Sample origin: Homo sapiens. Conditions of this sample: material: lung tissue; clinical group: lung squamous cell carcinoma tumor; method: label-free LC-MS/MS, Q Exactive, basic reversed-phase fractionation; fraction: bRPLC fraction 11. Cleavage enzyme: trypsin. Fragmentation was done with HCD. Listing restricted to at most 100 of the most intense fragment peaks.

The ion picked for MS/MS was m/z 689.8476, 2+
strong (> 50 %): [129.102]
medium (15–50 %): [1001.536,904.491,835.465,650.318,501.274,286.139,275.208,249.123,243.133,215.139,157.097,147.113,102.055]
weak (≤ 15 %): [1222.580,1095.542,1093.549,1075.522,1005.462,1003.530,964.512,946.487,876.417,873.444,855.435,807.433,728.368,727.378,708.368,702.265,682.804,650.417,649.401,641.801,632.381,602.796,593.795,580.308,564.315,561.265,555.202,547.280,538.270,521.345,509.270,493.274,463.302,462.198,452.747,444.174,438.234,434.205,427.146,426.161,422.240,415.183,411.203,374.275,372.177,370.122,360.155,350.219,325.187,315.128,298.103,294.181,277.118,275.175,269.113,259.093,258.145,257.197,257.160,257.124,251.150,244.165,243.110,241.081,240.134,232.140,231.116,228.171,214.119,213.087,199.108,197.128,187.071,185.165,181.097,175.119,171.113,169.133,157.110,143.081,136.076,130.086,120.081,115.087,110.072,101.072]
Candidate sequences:
1) (+43.01)-LEEEGEQFVKK - 99%
Elemental formula: C60H95N15O22
Precursor mass error: +2.2 ppm
Explained intensity: 44%
Organism: Homo sapiens
Measured neutral mass: 1377.681 Da
Residues whose order the peaks leave open: G5-E6
Peak assignments:
- 129.10: a(1)
- 157.10: b(1)
- 147.11: y(1)
- 835.47: y(7)
- 102.06: imm E
- 286.14: b(2)
- 275.21: y(2)
- 1093.55: y(9)
- 964.51: y(8)
- 120.08: imm F
- 130.09: y(1)-NH3
- 101.07: imm Q
- 521.35: y(4)
- 462.20: int. GEQF
- 315.13: int. GEQ
- 374.28: y(3)
- 538.27: y(9)-H2O^2
- 602.80: y(10)-H2O^2
- 258.15: a(2)
- 1222.58: y(10)
- 649.40: y(5)
- 257.20: y(2)-H2O
- 946.49: y(8)-H2O
- 415.18: b(3)
- 632.38: y(5)-NH3
- 444.17: int. EGEQ
- 547.28: y(9)^2